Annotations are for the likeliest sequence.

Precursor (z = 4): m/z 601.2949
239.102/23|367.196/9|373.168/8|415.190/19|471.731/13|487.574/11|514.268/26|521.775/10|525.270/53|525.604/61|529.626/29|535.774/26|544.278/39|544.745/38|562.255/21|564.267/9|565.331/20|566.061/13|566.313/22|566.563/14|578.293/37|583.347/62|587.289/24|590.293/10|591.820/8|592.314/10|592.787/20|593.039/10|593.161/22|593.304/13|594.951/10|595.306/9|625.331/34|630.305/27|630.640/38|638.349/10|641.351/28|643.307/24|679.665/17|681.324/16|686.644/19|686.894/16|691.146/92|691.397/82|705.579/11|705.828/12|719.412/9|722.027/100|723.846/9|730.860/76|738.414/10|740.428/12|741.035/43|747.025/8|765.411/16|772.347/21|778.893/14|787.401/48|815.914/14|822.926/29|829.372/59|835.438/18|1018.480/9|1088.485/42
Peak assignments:
- y(2) +GY, 239.102
- y(3) +K, 367.196
- y(4) +F, 514.268
- y(5) +E, 643.307
- y(6) +E, 772.347
- y(7) +G, 829.372
- y(7)++, 415.190
- y(8)++ +L, 471.731
- b(12)++, 681.324
- b(13)++ +V, 730.860
- b(13)+++, 487.574
- b(14)++ +L, 787.401
- b(14)+++, 525.270
- b(15)++ +G, 815.914
- b(15)+++, 544.278
- b(16)+++ +E, 587.289
- b(17)+++ +E, 630.305
- b(18)++ +F, 1018.480
- b(19)+++ +K, 722.027
- b(20)+++ +G, 741.035
- b(9)-H2O++, 521.775
- b(14)-NH3++, 778.893
- b(14)+++ isotope, 525.604
- b(17)+++ isotope, 630.640
Possible identities:
  YDRRVAAEVDGEVLGEEFKGY: 99%
Modifications: none
Molecular formula: C106H160N28O36
Bonds covered: 9 of 20
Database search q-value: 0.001
From protein: 40S ribosomal protein S6 (CHLRE_09g400650v5, A8J1G8)
Residues: 28-48
Species: Chlamydomonas reinhardtii
Measured neutral mass: 2401.150 Da
Order taken from the database: Y1-E12

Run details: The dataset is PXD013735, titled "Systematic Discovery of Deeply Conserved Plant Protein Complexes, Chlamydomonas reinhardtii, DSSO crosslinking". The sample originates from Chlamydomonas reinhardtii. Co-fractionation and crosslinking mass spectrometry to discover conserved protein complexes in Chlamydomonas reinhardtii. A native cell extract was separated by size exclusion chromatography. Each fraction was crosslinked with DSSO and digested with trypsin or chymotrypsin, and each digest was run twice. Recorded for this sample: run type: fraction series; strain: UTEX 90; material: whole-cell native extract; treatment: DSSO crosslinking (0.5 mM, 1 hour); extract: size exclusion chromatography fraction of native extract; fraction: SEC fraction 6. Proteins were subjected to digestion with chymotrypsin. MS/MS on Orbitrap Fusion Lumos, fragmentation by CID.